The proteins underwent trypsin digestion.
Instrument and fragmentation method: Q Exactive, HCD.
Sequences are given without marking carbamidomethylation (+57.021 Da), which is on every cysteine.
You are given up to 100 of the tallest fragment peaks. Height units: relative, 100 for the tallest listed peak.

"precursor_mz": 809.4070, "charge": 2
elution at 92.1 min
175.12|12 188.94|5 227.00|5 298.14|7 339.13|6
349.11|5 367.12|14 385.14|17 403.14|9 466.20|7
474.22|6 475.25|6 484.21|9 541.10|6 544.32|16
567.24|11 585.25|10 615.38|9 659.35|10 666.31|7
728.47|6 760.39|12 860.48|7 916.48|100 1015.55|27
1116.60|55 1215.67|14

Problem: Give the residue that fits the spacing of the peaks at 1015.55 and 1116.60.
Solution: The two peaks differ by 101.05; this matches threonine (T), residue mass 101.05.

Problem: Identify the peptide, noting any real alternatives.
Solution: EDGTVTVGVTDIGQAR, 99%

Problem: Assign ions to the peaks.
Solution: y(9) at 916.48; y(11) at 1116.60; y(10) at 1015.55; b(4)-H2O at 385.14; y(5) at 544.32; y(12) at 1215.67; y(1) at 175.12; y(7) at 760.39; y(6) at 659.35; b(6)-H2O at 585.25; b(5)-H2O at 484.21; b(4) at 403.14